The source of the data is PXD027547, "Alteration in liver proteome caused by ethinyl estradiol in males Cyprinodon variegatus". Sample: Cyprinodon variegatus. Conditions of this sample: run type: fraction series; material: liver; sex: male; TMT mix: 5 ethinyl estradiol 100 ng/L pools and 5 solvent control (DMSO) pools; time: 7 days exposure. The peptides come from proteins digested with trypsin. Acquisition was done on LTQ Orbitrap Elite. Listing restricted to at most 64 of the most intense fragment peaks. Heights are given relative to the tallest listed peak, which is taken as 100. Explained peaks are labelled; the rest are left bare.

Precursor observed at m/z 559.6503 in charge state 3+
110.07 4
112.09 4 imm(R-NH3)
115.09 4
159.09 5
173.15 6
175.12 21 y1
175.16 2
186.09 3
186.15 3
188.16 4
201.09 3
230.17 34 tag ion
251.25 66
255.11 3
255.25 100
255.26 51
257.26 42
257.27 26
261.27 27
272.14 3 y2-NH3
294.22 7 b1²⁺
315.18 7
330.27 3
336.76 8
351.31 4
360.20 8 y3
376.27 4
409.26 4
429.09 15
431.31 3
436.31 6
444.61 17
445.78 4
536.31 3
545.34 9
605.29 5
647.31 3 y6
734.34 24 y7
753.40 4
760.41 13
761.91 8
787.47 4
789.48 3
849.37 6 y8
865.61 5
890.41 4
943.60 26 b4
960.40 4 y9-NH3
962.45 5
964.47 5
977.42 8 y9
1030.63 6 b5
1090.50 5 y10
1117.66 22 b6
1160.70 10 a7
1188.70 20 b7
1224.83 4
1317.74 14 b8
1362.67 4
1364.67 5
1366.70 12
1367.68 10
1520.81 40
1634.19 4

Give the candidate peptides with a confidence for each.
- [TMT6plex]-K[TMT6plex]LQDSSAEANR | secure

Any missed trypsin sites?
missed=1; after K1.

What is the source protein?
Acid phosphatase 6, lysophosphatidic (A0A3Q2E0Y9), residues 313 to 323; it is shared, with other genes numbering 2.